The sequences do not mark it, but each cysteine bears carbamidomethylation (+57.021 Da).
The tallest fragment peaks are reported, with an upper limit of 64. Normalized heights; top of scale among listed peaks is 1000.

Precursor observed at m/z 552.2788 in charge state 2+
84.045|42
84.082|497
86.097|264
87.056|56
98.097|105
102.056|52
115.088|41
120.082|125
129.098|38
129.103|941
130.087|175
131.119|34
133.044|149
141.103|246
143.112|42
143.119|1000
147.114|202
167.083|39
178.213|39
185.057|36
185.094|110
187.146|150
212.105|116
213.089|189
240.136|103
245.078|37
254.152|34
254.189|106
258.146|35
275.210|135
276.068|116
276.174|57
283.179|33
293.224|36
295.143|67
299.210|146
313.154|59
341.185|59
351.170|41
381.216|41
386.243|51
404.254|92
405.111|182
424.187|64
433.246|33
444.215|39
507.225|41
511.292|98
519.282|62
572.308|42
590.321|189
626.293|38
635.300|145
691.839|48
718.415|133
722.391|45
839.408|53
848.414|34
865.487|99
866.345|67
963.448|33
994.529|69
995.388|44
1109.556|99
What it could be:
1. (ac)-N(deam)LN(deam)KDAEKK | 0.85
PTMs: acetylation on the N-terminus, deamidation on N1 and deamidation on N3 | Calculated monoisotopic mass: 1102.5506 Da | Mass error: -6.9 ppm | Order not shown by the fragments: N1-N3, D5-A6
Assigned peaks:
m/z 84.045: E-H2O immonium
m/z 84.082: K-NH3 immonium
m/z 86.097: L/I immonium
m/z 102.056: E immonium
m/z 129.103: y1-H2O
m/z 130.087: y1-NH3
m/z 147.114: y1
m/z 275.210: y2
m/z 386.243: y3-H2O
m/z 404.254: y3
m/z 572.308: y5-H2O
m/z 590.321: y5
m/z 718.415: y6

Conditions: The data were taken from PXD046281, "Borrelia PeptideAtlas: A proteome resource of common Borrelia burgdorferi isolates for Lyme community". Sample organism: Borreliella burgdorferi. Recorded for this sample: run type: fraction series; strain: B31-5A4; extract: total proteome, high pH reversed-phase fractionation; fraction: fraction 12.